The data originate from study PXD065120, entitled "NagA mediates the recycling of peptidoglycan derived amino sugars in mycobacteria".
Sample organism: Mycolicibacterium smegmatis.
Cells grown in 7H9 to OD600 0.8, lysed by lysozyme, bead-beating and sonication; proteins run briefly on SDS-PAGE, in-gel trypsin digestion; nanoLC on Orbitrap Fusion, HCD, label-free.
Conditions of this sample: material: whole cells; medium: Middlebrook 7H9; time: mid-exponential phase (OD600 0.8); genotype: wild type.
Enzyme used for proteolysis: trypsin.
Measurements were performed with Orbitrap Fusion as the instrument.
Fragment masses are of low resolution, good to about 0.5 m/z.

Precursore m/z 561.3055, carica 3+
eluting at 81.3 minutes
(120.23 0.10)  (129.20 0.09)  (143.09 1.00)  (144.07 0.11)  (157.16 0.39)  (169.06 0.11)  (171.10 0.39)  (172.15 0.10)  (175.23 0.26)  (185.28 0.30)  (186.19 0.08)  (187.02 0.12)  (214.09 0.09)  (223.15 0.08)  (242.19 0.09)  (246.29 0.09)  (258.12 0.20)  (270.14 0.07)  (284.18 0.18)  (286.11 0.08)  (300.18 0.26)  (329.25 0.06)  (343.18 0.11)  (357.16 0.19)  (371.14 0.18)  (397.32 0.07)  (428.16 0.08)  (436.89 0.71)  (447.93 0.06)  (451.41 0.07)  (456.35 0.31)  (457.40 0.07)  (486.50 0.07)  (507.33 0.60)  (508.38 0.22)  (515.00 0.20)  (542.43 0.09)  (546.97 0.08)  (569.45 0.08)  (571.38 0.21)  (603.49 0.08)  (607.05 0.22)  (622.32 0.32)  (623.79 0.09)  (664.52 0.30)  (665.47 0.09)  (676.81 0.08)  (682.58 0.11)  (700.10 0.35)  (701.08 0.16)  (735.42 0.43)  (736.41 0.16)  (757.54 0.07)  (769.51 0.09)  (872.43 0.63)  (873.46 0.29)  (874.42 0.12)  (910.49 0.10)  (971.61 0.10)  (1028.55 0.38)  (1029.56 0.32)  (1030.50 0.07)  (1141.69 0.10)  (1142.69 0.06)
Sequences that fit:
  AVLADALGVHLDGFQR [0.99]
Formula: C75H120N22O22
Theoretical neutral mass: 1680.8948 Da
Error: -0.0 ppm
Intensity explained: 63%
From protein: Phosphoglycerate mutase family protein (MSMEG_4193, A0QZY4)
Residues: 159-174
Protein's organism: Mycolicibacterium smegmatis
Measured neutral mass: 1680.895 Da
Order taken from the database: A1-V2, G13-Q15
Fragment matches: a2 143.09, y7(2+) 436.89, y7 872.43, y4 507.33, y6 735.42, y1-18 157.16, b2 171.10, y9 1028.55, y13(2+) 700.10, y5 622.32, y12(2+) 664.52, y7 isotope 873.46, y1 175.23, y11(2+) 607.05, y4 isotope 508.38, y10(2+) 571.38, y9(2+) 515.00, b3 284.18, y6 isotope 736.41, y8 971.61, imm. F 120.23, y10 1141.69, y2-17 286.11, y8(2+) 486.50, y10 isotope 1142.69